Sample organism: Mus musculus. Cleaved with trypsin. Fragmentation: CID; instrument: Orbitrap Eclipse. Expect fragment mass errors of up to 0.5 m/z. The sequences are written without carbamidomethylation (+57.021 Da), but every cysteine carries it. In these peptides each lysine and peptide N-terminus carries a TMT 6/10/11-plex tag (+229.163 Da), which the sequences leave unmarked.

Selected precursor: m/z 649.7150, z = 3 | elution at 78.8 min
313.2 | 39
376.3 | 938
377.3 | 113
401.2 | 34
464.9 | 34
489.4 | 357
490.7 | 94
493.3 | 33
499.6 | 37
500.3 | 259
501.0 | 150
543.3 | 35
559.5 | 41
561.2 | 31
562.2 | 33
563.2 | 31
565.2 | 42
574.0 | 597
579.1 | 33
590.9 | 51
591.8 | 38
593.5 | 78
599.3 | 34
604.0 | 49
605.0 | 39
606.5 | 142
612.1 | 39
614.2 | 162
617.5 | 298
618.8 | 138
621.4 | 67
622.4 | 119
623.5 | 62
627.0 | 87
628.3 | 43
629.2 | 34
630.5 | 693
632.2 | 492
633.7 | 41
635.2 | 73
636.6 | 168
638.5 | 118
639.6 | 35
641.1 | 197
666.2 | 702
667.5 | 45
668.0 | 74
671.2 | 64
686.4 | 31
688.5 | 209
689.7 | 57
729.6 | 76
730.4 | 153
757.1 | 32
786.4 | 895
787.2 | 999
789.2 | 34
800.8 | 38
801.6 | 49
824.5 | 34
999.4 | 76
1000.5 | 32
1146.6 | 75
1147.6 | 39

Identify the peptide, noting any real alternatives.
LEAQEQAFLAQLK
Confidence: 0.99
Alternative assignments: none in contention

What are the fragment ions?
376.3  y1
489.4  y2
617.5  y3
688.5  y4
801.6  y5
543.3  b3
464.9  b6 2+
999.4  b7
500.3  b7 2+
1146.6  b8
574.0  b8 2+
630.5  b9 2+
666.2  b10 2+
730.4  b11 2+
786.4  b12 2+
377.3  y1 iso1
1000.5  b7 iso1